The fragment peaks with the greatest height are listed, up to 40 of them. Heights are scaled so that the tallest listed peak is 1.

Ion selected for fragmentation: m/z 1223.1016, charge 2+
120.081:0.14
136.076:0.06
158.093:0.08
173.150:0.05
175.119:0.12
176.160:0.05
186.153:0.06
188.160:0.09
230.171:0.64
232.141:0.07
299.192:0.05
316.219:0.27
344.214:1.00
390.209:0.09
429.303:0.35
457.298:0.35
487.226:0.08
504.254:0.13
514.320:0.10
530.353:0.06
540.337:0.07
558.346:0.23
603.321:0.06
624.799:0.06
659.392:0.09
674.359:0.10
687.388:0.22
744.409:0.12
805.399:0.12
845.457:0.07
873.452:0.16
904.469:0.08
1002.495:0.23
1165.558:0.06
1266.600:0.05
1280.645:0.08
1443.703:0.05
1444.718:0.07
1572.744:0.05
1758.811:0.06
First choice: (tmt)-NLTEGEEYTFQVMAVNSAGR 0.99
Calculated mass: 2444.1845 Da; Intensity explained: 92%; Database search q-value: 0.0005; Protein: Titin (Ttn, A2ASS6); Residues: 22815-22834; Organism: Mus musculus; Precursor neutral mass: 2444.189 Da; Residues whose order the peaks leave open: F10-Q11, S17-A18
Labelled peaks: 175.12 y1+; 232.14 y2+; 390.21 y4+; 504.25 y5+; 603.32 y6+; 674.36 y7+; 805.40 y8+; 904.47 y9+; 1280.65 y12+; 1443.70 y13+; 1572.74 y14+; 1758.81 y16+; 344.21 b1+; 457.30 b2+; 558.35 b3+; 687.39 b4+; 744.41 b5+; 873.45 b6+; 1002.50 b7+; 1165.56 b8+; 1266.60 b9+; 158.09 y1-NH3+; 487.23 y5-NH3+; 540.34 b3-H2O+; 316.22 a1+; 429.30 a2+; 530.35 a3+; 659.39 a4+; 845.46 a6+; 120.08 F immonium; 136.08 Y immonium; 230.17 tag ion; 1444.72 y13+ 13C

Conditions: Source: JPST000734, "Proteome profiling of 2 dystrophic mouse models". Derived from Mus musculus. Proteins were proteolysed with trypsin. Spectra were acquired by HCD fragmentation; the instrument was Q Exactive.